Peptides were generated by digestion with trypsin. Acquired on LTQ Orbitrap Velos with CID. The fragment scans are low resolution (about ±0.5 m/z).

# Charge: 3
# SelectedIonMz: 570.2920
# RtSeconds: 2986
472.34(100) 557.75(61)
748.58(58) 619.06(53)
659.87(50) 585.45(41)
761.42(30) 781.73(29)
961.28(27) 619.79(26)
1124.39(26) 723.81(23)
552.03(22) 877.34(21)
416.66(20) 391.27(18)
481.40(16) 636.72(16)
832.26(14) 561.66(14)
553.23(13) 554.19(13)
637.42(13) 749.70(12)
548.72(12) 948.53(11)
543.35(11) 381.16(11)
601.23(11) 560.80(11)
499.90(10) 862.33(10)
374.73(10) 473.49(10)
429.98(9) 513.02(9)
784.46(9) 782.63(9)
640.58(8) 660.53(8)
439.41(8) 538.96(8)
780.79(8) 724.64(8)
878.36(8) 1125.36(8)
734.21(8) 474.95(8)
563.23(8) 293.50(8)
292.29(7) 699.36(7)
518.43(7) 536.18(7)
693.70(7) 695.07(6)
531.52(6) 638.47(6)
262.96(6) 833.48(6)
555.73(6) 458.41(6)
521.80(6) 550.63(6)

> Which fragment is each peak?
293.50 y5(2+), 374.73 y6(2+), 391.27 b3, 416.66 b7(2+), 439.41 y7(2+), 472.34 y4, 473.49 y4 M+1, 474.95 y8(2+), 481.40 b8(2+), 531.52 y9(2+), 585.45 y5, 619.06 b10(2+), 659.87 y11(2+), 748.58 y6, 749.70 y6 M+1, 761.42 b6, 832.26 b7, 877.34 y7, 878.36 y7 M+1, 948.53 y8, 1124.39 b9, 1125.36 b9 M+1

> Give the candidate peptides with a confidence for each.
VYQPC[Carbamidomethyl]LAEYLPEVK
How sure: 0.99